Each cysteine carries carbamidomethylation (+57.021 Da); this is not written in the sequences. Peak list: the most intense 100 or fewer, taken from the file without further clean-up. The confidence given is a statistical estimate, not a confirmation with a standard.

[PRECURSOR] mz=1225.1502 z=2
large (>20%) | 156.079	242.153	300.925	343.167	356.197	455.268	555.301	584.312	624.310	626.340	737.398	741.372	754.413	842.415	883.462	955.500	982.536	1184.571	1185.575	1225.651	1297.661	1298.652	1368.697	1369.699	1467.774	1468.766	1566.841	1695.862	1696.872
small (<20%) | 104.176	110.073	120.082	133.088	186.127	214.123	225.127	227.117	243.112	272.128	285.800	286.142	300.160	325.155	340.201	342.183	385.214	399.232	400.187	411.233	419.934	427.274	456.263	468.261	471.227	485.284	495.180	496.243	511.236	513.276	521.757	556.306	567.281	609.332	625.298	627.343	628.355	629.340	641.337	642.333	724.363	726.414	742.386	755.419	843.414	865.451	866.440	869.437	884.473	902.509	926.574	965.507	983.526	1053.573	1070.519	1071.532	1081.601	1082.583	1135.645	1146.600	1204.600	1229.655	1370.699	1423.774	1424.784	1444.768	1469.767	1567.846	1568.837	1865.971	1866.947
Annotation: 156.079 y1 +H; 227.117 y2 +A; 340.201 y3 +L; 468.261 y4 +Q; 555.301 y5 +S; 626.340 y6 +A; 741.372 y7 +D; 842.415 y8 +T; 955.500 y9 +L; 1070.519 y10 +D; 1184.571 y11 +N; 1297.661 y12 +I; 1368.697 y13 +A; 1467.774 y14 +V; 1566.841 y15 +V; 1695.862 y16 +E; 1865.971 y18 +GL; 242.153 b2 +IQ; 356.197 b3 +N; 455.268 b4 +V; 584.312 b5 +E; 641.337 b6 +G; 754.413 b7 +L; 883.462 b8 +E; 982.536 b9 +V; 1081.601 b10 +V; 225.127 b2-NH3; 567.281 b5-NH3; 624.310 b6-NH3; 737.398 b7-NH3; 865.451 b8-H2O; 866.440 b8-NH3; 965.507 b9-NH3; 427.274 a4; 186.127 int(NV-CO); 214.123 int(NV); 243.112 int(QN); 286.142 int(VEG); 300.160 int(EGL); 325.155 int(NVE-H2O); 342.183 int(QNV); 343.167 int(NVE); 399.232 int(VEGL); 400.187 int(NVEG); 471.227 int(QNVE); 110.073 imm H; 556.306 y5 13C; 627.343 y6 13C; 755.419 b7 13C; 843.414 y8 13C; 884.473 b8 13C; 1071.532 y10 13C; 1185.575 y11 13C; 1369.699 y13 13C; 1370.699 y13 13C2; 1468.766 y14 13C; 1469.767 y14 13C2; 1567.846 y15 13C; 1568.837 y15 13C2; 1696.872 y16 13C
Putative IDs:
- IQNVEGLEVVAINDLTDASQLAH - 0.99
Mods: none | Molecular formula: C105H173N29O38 | Explained intensity: 75% | Cleavages seen: 21 of 22 | Observed mass: 2448.286 Da | Peptide ends: one end was not made by the enzyme

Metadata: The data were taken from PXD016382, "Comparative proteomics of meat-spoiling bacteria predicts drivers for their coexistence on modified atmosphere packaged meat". Experimental condition: material: bacterial cells; medium: meat simulation medium; time: exponential growth phase. Cleavage enzyme: trypsin. Mass spectrometer: Q Exactive HF-X. Fragmentation method: HCD.